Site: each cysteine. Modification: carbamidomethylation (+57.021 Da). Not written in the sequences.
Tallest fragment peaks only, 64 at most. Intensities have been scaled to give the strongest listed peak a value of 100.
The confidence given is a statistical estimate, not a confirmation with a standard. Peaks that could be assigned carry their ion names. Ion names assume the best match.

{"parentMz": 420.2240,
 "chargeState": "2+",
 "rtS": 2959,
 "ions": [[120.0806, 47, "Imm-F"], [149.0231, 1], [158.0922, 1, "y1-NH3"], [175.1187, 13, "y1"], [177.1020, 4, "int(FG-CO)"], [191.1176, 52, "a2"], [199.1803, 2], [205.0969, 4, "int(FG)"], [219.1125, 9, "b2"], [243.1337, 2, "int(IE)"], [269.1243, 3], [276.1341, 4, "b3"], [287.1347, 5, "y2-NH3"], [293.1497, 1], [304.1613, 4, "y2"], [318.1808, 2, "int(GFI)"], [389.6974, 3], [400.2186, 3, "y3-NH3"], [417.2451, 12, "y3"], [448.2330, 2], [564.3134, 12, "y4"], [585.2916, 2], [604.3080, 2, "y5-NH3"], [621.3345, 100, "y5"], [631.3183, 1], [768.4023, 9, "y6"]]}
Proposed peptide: AFGFIER
Confidence in the match: 0.99
Modifications: none | Mass error: -0.3 ppm | Matched intensity: 95% | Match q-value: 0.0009 | Protein: Cold shock domain-containing protein E1 (CSDE1, O75534) | Location: 196-202 | Protein's organism: Homo sapiens | Cleavage: one end was not made by the enzyme | Order taken from the database: none

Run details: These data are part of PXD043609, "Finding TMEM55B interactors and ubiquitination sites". Species of origin: Homo sapiens. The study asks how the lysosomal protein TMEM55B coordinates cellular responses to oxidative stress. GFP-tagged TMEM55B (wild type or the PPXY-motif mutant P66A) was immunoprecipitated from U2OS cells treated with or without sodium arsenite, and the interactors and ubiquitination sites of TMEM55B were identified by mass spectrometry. Recorded for this sample: strain: U2OS; material: cells; genotype: overexpression of TMEM55B-GFP; extract: GFP immunoprecipitation, gel bands. Proteins were subjected to digestion with trypsin. Tandem mass spectra were obtained on Orbitrap Fusion Lumos by means of HCD fragmentation.